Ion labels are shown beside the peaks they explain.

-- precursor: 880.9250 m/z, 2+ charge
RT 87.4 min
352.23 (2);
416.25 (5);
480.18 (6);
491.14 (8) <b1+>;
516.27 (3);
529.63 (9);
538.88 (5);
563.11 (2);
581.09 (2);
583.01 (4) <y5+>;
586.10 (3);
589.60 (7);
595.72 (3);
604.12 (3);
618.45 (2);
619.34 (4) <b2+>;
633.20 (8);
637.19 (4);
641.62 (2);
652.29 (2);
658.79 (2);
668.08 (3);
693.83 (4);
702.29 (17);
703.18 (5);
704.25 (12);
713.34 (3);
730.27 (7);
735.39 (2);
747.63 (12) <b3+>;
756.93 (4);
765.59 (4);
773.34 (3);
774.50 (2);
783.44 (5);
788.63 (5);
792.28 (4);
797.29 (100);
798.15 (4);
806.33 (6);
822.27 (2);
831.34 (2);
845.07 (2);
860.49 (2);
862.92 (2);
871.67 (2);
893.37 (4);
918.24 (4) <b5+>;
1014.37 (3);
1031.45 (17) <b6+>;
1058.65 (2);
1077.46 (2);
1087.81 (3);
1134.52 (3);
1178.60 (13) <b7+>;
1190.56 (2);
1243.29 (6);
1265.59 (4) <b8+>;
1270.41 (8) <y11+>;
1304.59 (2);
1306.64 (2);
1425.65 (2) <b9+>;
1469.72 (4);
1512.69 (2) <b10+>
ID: [+304.2071]-WQQGNIFSC[+57.0215]SVM (prob. 99%)
Molecular formula: C71[13C]7H118N18[15N]2O22S2 | Theoretical neutral mass: 1759.8347 Da | Explained intensity: 21% | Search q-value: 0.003 | Source protein: Immunoglobulin heavy constant gamma 3 (IGHG3, P01860) | Position in protein: 347-358 | Organism: Homo sapiens | Cleavage: one end was not made by the enzyme

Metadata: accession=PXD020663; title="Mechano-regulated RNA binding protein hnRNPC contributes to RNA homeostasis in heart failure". Sample origin: Homo sapiens. FASP tryptic digestion, TMTpro 16-plex or TMT 10-plex labelling, basic reversed-phase prefractionation into 10 concatenated fractions, nanoLC on C18 Orbitrap Fusion Lumos, data-dependent SPS-MS3 reporter quantitation. The digest was prepared with trypsin. Precursors were fragmented using CID; instrument: Orbitrap Fusion Lumos. Fragment m/z values are accurate only to about 0.5.